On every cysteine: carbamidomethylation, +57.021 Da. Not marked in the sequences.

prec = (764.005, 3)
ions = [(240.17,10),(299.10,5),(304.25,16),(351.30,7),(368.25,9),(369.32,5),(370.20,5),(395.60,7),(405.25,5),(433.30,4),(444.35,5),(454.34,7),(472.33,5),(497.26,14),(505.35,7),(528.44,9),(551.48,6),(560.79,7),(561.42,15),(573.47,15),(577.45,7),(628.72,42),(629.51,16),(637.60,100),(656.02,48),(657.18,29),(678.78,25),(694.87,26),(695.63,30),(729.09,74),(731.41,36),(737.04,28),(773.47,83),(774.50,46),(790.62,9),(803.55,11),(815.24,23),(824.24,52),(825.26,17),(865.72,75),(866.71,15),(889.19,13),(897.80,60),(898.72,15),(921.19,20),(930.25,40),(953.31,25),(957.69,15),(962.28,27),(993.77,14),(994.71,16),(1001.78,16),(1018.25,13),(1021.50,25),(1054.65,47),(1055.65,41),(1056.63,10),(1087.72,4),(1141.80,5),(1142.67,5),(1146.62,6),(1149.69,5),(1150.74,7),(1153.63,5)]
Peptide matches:
- [-17.0265]-QQQEM[+15.9949]EEDQRWLEKEER: 99%
PTMs: cyclisation to pyroglutamate on the N-terminus and oxidation on M5
Molecular formula: C94H144N28O37S
Matched intensity: 42%
Bonds covered: 11 of 16
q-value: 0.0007
Protein match: Focal adhesion kinase 1 (PTK2, Q05397)
Protein positions: 815-831
Protein's organism: Homo sapiens
Observed mass: 2288.993 Da
Stretches of unproven order: Q1-Q2, Q9-W11, L12-E13, E16-R17
Fragment annotation: b2 = 240.17 | y2 = 304.25 | b3 = 368.25 | y3 = 433.30 | b4 = 497.26 | y4 = 561.42 | y8 2+ or b9 2+ = 573.47 | y9 2+ = 637.60 | y10 2+ = 694.87 | b6 = 773.47 | b6 M+1 = 774.50 | y6 = 803.55 | y12 2+ = 824.24 | b13 2+ = 865.72 | y13 2+ = 897.80 | y14 2+ = 962.28 | b15 2+ = 993.77

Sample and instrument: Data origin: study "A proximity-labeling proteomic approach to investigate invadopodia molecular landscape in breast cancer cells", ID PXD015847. Sample organism: Homo sapiens. The sample was digested using trypsin. Tandem mass spectra were obtained on LTQ Orbitrap Velos. Fragment m/z values are accurate only to about 0.5.